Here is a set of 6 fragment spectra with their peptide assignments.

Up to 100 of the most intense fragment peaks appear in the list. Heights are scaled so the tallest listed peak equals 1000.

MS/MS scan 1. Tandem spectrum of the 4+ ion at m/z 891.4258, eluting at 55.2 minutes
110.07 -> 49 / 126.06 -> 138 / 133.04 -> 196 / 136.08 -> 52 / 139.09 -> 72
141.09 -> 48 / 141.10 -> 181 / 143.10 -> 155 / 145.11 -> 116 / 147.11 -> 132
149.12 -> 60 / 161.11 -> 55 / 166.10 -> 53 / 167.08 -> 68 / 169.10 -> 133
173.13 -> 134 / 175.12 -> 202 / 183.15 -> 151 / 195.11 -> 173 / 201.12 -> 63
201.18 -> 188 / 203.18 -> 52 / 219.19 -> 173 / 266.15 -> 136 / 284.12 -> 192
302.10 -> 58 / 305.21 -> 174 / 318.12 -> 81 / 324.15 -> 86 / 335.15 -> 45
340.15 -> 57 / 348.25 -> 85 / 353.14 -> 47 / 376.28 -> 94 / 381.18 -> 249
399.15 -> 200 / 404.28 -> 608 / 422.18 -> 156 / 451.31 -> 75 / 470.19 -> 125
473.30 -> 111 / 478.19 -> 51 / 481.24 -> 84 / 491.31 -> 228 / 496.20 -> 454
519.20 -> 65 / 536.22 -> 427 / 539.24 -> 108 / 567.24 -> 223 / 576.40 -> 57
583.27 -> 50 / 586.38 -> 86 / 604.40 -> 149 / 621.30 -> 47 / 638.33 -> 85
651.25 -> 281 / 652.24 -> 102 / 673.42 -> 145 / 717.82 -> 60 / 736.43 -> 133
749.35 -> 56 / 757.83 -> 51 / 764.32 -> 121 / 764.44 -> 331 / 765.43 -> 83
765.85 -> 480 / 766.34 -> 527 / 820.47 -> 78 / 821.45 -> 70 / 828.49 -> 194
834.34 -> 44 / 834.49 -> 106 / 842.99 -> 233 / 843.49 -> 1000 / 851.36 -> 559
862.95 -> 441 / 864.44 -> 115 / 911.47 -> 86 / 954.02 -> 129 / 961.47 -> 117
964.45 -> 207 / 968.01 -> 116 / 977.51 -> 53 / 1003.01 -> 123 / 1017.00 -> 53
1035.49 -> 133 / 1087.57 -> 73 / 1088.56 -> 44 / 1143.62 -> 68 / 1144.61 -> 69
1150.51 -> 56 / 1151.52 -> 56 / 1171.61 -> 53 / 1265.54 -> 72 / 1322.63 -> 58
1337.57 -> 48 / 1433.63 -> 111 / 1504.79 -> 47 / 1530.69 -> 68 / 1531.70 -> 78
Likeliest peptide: [+304.2054]-VSLC[+57.0215]PPEPARTET[+79.9663]PIPPADDALSIDNSC[+57.0215]R (0.85); alternatively [+304.2054]-VSLC[+57.0215]PPEPART[+79.9663]ETPIPPADDALSIDNSC[+57.0215]R (0.15)
Calculated monoisotopic mass: 3561.6788 Da | Intensity explained: 54% | Cleavages seen: 16 of 28
Interpreted peaks, taking the likeliest candidate: [(175.12, "y1 +R"), (335.15, "y2 +C[+57.0215]"), (422.18, "y3 +S"), (536.22, "y4 +N"), (651.25, "y5 +D"), (851.36, "y7 +SI"), (964.45, "y8 +L"), (1035.49, "y9 +A"), (1150.51, "y10 +D"), (1265.54, "y11 +D"), (1433.63, "y13 +PA"), (1530.69, "y14 +P"), (765.85, "y14^2"), (404.28, "b1 +[+304.2054]-V"), (491.31, "b2 +S"), (604.40, "b3 +L"), (1087.57, "b7"), (1017.00, "b15^2"), (318.12, "y2-17"), (519.20, "y4-17"), (834.34, "y7-17"), (567.24, "y10-17^2"), (473.30, "b2-18"), (586.38, "b3-18"), (862.95, "b13-98^2"), (911.47, "b14-98^2"), (968.01, "b15-98^2"), (376.28, "a1"), (576.40, "a3"), (266.15, "internal-PPA"), (284.12, "internal-PAD"), (302.10, "internal-ADD"), (324.15, "internal-PPE"), (381.18, "internal-PPAD"), (399.15, "internal-PADD"), (470.19, "internal-PADDA"), (496.20, "internal-PPADD"), (583.27, "internal-PADDAL"), (133.04, "immonium C(cam)"), (305.21, "whole tag"), (766.34, "y14^2+i"), (1531.70, "y14+i")]

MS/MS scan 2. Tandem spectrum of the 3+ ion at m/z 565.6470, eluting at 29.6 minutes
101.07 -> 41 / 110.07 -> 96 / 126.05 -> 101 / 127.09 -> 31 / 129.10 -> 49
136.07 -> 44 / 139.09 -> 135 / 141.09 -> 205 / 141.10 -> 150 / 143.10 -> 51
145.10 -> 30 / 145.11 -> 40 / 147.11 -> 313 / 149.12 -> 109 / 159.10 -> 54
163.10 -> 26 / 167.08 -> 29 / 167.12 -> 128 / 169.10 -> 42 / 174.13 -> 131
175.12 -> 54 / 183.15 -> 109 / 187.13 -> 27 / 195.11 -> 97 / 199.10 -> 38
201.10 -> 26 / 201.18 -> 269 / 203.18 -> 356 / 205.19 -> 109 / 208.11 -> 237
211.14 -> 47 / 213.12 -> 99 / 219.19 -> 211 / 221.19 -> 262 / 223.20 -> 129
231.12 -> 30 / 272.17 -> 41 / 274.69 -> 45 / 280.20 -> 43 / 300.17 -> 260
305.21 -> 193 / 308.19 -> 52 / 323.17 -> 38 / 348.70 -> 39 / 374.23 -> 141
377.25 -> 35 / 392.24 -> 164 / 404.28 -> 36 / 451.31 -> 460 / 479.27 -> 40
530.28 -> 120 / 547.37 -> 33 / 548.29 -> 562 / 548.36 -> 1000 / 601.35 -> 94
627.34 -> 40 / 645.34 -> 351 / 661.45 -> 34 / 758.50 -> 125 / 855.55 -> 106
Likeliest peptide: [+304.2054]-SSS[+79.9663]PPPPLPK[+304.2054] (0.98)
Calculated monoisotopic mass: 1693.9265 Da | Intensity explained: 39% | Cleavages seen: 7 of 9
Interpreted peaks: [(451.31, "y1 +K[+304.2054]"), (548.36, "y2 +P"), (274.69, "y2^2"), (661.45, "y3 +L"), (758.50, "y4 +P"), (855.55, "y5 +P"), (392.24, "b1 +[+304.2054]-S"), (479.27, "b2 +S"), (548.29, "b3-98"), (645.34, "b4-98"), (308.19, "internal-PPL"), (305.21, "whole tag")]

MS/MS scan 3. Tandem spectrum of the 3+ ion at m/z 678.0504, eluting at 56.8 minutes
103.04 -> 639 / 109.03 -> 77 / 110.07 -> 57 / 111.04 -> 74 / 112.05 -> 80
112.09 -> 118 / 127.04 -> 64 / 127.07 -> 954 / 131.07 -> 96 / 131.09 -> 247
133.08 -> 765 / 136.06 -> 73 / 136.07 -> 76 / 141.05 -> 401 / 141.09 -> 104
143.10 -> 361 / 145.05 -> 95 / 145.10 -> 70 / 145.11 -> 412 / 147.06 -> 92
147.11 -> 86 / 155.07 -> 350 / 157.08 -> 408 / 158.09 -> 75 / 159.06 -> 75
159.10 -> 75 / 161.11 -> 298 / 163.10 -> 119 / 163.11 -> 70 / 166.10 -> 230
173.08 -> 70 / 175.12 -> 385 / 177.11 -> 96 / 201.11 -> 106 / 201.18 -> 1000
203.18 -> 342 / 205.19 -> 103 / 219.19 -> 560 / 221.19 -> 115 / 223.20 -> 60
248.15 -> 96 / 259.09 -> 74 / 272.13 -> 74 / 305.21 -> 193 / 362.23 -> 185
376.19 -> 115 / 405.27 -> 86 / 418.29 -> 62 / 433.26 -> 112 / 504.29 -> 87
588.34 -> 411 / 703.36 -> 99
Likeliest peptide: [+304.2054]-GAAK[+304.2054]S[+79.9663]LLDLVSNR (0.90)
Calculated monoisotopic mass: 2031.1339 Da | Intensity explained: 17% | Cleavages seen: 6 of 12
Interpreted peaks: [(175.12, "y1 +R"), (376.19, "y3 +SN"), (588.34, "y5 +LV"), (703.36, "y6 +D"), (362.23, "b1 +[+304.2054]-G"), (433.26, "b2 +A"), (158.09, "y1-17"), (272.13, "y2-17"), (405.27, "a2"), (112.09, "immonium R-17"), (305.21, "whole tag")]

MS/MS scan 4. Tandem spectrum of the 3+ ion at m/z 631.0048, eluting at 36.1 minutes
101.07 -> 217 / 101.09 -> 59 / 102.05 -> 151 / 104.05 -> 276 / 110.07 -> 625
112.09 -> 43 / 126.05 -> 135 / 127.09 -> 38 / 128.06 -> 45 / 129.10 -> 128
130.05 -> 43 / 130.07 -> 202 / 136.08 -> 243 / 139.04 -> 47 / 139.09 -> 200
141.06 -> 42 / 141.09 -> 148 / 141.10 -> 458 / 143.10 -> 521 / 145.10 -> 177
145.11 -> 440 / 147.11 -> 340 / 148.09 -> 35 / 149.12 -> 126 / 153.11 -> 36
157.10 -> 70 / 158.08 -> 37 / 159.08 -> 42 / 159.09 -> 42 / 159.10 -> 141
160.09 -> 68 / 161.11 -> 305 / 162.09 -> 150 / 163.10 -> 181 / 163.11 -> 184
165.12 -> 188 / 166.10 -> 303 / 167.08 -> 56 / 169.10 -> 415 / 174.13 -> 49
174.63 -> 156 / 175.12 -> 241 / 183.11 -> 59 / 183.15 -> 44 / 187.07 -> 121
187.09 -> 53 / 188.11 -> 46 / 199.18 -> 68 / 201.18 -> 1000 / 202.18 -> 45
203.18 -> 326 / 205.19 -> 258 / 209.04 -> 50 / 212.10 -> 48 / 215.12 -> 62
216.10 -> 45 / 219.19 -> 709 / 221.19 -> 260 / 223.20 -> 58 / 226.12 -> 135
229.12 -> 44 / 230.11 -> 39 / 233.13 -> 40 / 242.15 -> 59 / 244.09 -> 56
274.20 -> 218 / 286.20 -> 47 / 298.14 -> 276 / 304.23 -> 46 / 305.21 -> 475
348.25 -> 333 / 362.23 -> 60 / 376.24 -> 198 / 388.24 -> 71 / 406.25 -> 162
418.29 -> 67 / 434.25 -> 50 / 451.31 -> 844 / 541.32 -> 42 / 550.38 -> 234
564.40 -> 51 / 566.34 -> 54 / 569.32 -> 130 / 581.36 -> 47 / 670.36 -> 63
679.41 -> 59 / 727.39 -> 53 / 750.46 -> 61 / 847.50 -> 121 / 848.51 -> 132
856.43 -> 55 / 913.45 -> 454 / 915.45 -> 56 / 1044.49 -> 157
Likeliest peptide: [+304.2054]-TYTGEGMPAEVK[+304.2054] (0.99)
Calculated monoisotopic mass: 1890.0018 Da | Intensity explained: 23% | Cleavages seen: 10 of 11
Interpreted peaks: [(451.31, "y1 +K[+304.2054]"), (550.38, "y2 +V"), (750.46, "y4 +AE"), (847.50, "y5 +P"), (406.25, "b1 +[+304.2054]-T"), (569.32, "b2 +Y"), (670.36, "b3 +T"), (727.39, "b4 +G"), (856.43, "b5 +E"), (913.45, "b6 +G"), (1044.49, "b7 +M"), (541.32, "a2"), (102.05, "immonium E"), (104.05, "immonium M"), (136.08, "immonium Y"), (305.21, "whole tag"), (848.51, "y5+i")]

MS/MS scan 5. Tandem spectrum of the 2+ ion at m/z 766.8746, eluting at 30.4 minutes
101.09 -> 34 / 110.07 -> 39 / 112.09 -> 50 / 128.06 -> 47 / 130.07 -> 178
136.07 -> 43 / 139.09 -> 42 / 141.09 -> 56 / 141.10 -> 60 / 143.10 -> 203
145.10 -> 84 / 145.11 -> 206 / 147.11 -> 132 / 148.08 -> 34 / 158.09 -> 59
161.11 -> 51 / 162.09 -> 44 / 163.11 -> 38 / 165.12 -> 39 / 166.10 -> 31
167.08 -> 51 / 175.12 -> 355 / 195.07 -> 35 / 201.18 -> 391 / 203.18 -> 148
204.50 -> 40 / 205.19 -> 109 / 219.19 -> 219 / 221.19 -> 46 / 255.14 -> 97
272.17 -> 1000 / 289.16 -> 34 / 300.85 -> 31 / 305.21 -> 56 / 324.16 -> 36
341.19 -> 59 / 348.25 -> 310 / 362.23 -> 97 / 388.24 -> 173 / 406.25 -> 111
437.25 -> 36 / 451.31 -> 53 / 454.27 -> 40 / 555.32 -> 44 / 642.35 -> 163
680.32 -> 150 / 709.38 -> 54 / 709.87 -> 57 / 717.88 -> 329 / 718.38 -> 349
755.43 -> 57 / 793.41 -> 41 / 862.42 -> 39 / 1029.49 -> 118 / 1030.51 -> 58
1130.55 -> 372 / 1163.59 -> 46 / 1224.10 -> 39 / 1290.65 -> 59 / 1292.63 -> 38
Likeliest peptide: [+304.2054]-TC[+57.0215]NLSTIS[+79.9663]PR (0.99)
Calculated monoisotopic mass: 1531.7372 Da | Intensity explained: 44% | Cleavages seen: 5 of 9
Interpreted peaks: [(175.12, "y1 +R"), (272.17, "y2 +P"), (406.25, "b1 +[+304.2054]-T"), (680.32, "b3 +C[+57.0215]N"), (793.41, "b4 +L"), (158.09, "y1-17"), (255.14, "y2-17"), (341.19, "y3-98"), (454.27, "y4-98"), (555.32, "y5-98"), (642.35, "y6-98"), (755.43, "y7-98"), (1029.49, "y9-98"), (862.42, "b5-18"), (1163.59, "b8-98"), (717.88, "p-98^2"), (112.09, "immonium R-17"), (718.38, "p-98^2+i")]

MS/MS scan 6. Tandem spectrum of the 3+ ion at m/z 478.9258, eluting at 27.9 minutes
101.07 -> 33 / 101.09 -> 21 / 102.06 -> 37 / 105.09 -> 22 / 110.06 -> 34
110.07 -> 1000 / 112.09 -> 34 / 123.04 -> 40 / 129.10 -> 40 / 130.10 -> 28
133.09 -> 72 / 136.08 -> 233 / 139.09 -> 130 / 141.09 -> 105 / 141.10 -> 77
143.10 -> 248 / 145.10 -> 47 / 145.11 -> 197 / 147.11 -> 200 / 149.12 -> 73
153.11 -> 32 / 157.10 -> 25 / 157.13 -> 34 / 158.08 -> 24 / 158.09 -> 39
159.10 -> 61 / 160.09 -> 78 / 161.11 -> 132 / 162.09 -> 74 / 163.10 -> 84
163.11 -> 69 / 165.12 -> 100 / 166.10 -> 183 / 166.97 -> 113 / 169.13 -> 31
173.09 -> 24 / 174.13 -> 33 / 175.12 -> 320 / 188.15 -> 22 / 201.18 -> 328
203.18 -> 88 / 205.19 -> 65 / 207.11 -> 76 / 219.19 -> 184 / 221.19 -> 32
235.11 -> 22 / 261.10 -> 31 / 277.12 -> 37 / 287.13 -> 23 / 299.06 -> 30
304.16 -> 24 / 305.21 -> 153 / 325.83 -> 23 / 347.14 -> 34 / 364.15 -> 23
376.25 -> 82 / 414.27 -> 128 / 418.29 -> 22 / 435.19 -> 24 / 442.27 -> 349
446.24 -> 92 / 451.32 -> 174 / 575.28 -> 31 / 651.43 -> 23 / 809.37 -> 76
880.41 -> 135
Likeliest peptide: [+304.2054]-HIASFEAAER (0.99)
Calculated monoisotopic mass: 1433.7570 Da | Intensity explained: 39% | Cleavages seen: 7 of 9
Interpreted peaks: [(175.12, "y1 +R"), (304.16, "y2 +E"), (446.24, "y4 +AA"), (575.28, "y5 +E"), (809.37, "y7 +SF"), (880.41, "y8 +A"), (442.27, "b1 +[+304.2054]-H"), (158.09, "y1-17"), (287.13, "y2-17"), (414.27, "a1"), (364.15, "internal-SFE"), (435.19, "internal-ASFE"), (102.06, "immonium E"), (110.07, "immonium H"), (112.09, "immonium R-17"), (305.21, "whole tag")]

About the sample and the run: This one is from Drosophila melanogaster. The study asks how Wolbachia (wMel) infection changes the phosphoproteome of the male reproductive system of Drosophila melanogaster, in relation to spermatogenesis. Male reproductive systems from Wolbachia-infected flies and uninfected (Wolbachia-free) flies were compared in three biological replicates each using iTRAQ labelling and phosphopeptide enrichment. Male reproductive systems (testis, accessory gland, ejaculatory duct and bulb) dissected; proteins extracted, digested, iTRAQ-labelled, phosphopeptides enriched with TiO2; LC-MS/MS on Q Exactive HF. Conditions of this sample: material: male reproductive system (testis, accessory gland, ejaculatory duct, ejaculatory bulb); extract: TiO2 phosphopeptide enrichment; mixed conditions: Wolbachia wMel-infected and uninfected males, 3 replicates each. Digestion of the proteins employed trypsin. MS instrument: Q Exactive HF | fragmentation: HCD.